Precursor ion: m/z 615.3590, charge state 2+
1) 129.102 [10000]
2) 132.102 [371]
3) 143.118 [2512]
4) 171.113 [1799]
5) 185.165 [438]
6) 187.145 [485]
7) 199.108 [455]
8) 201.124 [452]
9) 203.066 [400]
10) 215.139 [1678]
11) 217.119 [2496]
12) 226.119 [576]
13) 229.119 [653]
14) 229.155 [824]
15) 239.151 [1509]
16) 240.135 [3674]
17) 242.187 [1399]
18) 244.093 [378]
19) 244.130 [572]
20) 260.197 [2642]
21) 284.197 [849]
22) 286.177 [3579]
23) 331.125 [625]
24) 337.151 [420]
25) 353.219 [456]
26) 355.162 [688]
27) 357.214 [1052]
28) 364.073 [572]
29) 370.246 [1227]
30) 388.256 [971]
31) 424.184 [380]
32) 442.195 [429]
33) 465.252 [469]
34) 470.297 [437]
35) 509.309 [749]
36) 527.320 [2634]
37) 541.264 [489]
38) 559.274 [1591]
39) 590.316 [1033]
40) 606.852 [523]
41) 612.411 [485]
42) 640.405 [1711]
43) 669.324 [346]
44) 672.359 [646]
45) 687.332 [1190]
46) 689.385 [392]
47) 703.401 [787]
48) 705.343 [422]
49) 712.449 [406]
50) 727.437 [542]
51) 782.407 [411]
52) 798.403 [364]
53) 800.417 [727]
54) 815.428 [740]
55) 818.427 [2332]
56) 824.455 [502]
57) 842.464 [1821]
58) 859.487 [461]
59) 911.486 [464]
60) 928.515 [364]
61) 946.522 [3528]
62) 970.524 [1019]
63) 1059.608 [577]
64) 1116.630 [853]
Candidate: GLIKDISDQKL
ID confidence: firm, 99%
Other candidates: none
Matched intensity: 46%
Bond coverage: 9 of 10
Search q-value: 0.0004
Taxon: Caenorhabditis elegans
Precursor neutral mass: 1228.703 Da
Order not fixed by the main ion series: G1-L2
Peak identities:
* 132.102 = y1+
* 260.197 = y2+
* 388.256 = y3+
* 590.316 = y5+
* 703.401 = y6+
* 818.427 = y7+
* 946.522 = y8+
* 1059.608 = y9+
* 171.113 = b2+
* 284.197 = b3+
* 527.320 = b5+
* 640.405 = b6+
* 727.437 = b7+
* 842.464 = b8+
* 970.524 = b9+
* 242.187 = y2-H2O+
* 370.246 = y3-H2O+
* 800.417 = y7-H2O+
* 928.515 = y8-H2O+
* 465.252 = y8-NH3++
* 509.309 = b5-H2O+
* 824.455 = b8-H2O+
* 143.118 = a2+
* 612.411 = a6+
* 606.852 = parent-NH3++
* 331.125 = int(SDQ)
* 357.214 = int(IKD)
* 470.297 = int(LIKD)

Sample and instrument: Species sampled: Caenorhabditis elegans. Experimental condition: strain: syp-4::ha(ie29); gfp::cosa-1(meIs8); genotype: HA-tagged SYP-4, GFP-tagged COSA-1; material: meiotic nuclei from germline; time: young adult (48 hours after L1); medium: peptone-enriched nematode growth medium with E. coli OP50; treatment: bait: anti-HA antibody (SYP-4::HA); extract: anti-HA immunoprecipitation, in-gel digestion. Proteins were subjected to digestion with chymotrypsin.